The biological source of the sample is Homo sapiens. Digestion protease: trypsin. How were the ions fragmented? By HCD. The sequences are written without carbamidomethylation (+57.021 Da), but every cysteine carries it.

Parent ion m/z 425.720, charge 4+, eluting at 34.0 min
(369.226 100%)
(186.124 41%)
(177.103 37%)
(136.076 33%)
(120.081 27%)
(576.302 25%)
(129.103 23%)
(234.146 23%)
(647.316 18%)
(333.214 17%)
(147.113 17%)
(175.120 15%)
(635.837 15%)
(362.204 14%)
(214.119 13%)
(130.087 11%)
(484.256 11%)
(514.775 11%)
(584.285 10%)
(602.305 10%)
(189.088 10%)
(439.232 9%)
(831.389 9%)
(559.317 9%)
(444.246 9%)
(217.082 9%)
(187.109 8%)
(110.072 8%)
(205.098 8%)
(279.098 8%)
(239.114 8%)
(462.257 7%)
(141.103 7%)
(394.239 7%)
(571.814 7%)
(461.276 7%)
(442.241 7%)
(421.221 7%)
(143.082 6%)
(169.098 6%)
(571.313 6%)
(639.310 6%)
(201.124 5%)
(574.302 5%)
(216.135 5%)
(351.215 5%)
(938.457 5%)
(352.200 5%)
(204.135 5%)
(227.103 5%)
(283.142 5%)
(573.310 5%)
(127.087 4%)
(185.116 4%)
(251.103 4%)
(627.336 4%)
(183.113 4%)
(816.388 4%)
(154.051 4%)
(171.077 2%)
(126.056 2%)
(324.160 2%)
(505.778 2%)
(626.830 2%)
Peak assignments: 147.113 y1 | 234.146 y2 | 333.214 y3 | 462.257 y4 | 559.317 y5 | 514.775 y9^2+ | 571.313 y10^2+ | 635.837 y11^2+ | 214.119 b2 | 129.103 y1-H2O | 130.087 y1-NH3 | 216.135 y2-H2O | 444.246 y4-H2O | 626.830 y11-H2O^2+ | 283.142 b3-H2O | 186.124 a2 | 421.221 parent-H2O^4+ | 571.814 y10^2+ isotope
Peptide: NVSEELDRTPPEVSK
P(correct): 99%
Monoisotopic mass: 1698.8424 Da; Explained intensity: 31%; Protein: Splicing factor 3B subunit 3 (SF3B3, Q15393); Organism: Homo sapiens; Order not fixed by the main ion series: N1-V2, S3-E4, D7-P10